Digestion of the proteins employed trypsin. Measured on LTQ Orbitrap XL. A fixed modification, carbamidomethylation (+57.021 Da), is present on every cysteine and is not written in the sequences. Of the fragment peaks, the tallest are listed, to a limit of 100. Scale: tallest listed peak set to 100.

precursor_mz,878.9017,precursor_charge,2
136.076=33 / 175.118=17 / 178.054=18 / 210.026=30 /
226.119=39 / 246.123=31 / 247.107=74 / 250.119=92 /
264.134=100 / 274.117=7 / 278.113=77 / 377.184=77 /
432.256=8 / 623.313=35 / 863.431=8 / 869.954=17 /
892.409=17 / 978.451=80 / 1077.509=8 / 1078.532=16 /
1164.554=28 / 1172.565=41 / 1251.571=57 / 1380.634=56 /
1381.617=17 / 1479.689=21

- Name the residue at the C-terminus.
  R, that is, arginine.

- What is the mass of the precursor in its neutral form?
  First m/z − 1.00728, then × 2: 1755.789 Da.

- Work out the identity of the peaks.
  {"y1 +R": 175.12, "y4 +GLS": 432.26, "y8": 863.43, "y9 +D": 978.45, "y10 +V": 1077.51, "y11 +S": 1164.55, "y12 +S": 1251.57, "y13 +E": 1380.63, "y14 +V": 1479.69, "b2 +NY": 278.11, "b3 +V": 377.18, "a2": 250.12, "imm(Y)": 136.08}

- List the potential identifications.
    NYVESSVDTSQDGLSR	0.99

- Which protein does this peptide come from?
  ImcF-like family protein (PP_3091, Q88IA8), residues 999 to 1014.